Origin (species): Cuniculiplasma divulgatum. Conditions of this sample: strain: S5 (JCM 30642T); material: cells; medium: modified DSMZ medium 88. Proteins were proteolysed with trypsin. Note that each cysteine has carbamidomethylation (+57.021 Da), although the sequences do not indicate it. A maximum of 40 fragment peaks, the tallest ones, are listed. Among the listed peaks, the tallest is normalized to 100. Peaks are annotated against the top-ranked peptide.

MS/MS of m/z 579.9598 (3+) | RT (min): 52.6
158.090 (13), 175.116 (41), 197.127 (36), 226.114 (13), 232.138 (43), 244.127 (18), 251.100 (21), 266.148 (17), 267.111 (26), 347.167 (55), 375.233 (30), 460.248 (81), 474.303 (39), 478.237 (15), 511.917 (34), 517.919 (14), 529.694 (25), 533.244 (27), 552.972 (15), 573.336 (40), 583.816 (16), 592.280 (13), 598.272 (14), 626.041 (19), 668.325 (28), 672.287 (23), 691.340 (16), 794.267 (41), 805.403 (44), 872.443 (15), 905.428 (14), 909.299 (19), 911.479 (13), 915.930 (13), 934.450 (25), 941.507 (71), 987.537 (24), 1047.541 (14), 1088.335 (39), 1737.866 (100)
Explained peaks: 158.090: y1-NH3, 175.116: y1, 226.114: b2-H2O, 244.127: b2, 375.233: y3, 474.303: y4, 691.340: b6, 805.403: y7, 934.450: y8, 1047.541: y9, 1737.866: precursor
Possible identities:
* DKGYVQLEESDVLSR | 0.99
Modifications: none | Molecular formula: C74H120N20O28 | Calculated mass: 1736.8581 Da | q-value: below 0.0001 | Protein match: Proteasome subunit beta (psmB, A0A1N5UWX1) | Residues: 189-203 | Taxon: Cuniculiplasma divulgatum | Residues the ladder does not order: D1-K2, G3-Q6, E9-D11, L13-S14